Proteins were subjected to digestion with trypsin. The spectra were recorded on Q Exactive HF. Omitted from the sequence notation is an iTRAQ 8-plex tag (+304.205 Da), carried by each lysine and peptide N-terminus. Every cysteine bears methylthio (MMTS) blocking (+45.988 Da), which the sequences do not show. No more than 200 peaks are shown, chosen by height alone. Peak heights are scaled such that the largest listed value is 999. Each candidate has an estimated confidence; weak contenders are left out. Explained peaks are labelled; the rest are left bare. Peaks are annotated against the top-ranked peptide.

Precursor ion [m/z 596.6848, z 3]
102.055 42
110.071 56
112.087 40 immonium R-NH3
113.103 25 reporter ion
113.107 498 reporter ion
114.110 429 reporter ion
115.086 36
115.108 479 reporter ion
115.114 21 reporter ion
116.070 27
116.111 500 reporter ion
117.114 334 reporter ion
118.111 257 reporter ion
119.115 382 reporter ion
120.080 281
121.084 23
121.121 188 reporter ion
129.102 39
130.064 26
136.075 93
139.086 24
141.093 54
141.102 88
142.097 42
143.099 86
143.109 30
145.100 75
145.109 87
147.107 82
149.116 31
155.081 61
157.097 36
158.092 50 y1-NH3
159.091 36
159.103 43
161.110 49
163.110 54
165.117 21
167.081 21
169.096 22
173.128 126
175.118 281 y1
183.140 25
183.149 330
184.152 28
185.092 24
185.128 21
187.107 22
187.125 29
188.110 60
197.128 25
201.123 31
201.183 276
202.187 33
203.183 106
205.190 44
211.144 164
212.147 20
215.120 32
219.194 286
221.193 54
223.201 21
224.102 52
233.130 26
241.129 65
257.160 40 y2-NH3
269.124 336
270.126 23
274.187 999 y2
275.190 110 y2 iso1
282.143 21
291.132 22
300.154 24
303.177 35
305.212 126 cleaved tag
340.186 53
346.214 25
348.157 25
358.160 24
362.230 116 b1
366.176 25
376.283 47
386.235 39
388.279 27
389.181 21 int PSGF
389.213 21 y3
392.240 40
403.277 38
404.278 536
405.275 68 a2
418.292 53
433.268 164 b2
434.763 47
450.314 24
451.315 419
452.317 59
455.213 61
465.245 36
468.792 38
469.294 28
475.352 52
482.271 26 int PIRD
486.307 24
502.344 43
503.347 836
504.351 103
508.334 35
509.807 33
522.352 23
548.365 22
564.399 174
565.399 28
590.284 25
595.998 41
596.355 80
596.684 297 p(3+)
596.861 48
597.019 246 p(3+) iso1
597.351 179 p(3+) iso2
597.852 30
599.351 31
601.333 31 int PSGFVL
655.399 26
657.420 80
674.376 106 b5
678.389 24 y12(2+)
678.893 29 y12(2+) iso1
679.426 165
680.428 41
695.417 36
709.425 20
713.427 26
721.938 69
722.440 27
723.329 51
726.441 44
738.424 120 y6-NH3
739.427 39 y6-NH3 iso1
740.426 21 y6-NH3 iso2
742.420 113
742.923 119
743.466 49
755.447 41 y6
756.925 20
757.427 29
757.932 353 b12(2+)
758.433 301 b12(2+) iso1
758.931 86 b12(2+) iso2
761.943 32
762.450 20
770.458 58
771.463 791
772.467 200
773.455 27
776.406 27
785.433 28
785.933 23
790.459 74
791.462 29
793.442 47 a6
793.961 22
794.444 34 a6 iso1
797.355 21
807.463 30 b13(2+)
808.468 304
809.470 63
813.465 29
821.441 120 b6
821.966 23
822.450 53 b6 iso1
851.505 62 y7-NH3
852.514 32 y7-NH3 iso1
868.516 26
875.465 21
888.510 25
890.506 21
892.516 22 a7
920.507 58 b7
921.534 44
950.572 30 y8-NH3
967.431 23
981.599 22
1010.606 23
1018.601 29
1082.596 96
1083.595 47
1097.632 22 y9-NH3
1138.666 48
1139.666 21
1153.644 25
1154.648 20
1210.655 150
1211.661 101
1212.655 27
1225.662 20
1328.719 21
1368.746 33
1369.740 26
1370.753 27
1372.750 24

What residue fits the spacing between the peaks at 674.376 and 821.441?
Subtraction gives 147.065, which matches the residue mass of phenylalanine (F) (147.068).

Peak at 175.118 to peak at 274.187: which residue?
Gap 99.069: valine (V), residue mass 99.068.

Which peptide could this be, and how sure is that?
* GAPSGFVLPIRDVR, firm, 99%
Further peaks fit a co-eluting peptide: VVPGNPIEDIK [z=3] - 451.315 is y1; 503.347 is b2; 564.399 is y2; 657.420 is b4; 679.426 is y3; 771.463 is b5; 808.468 is y4; 868.516 is b6; 981.599 is b7; 1018.601 is y6; 1225.662 is b9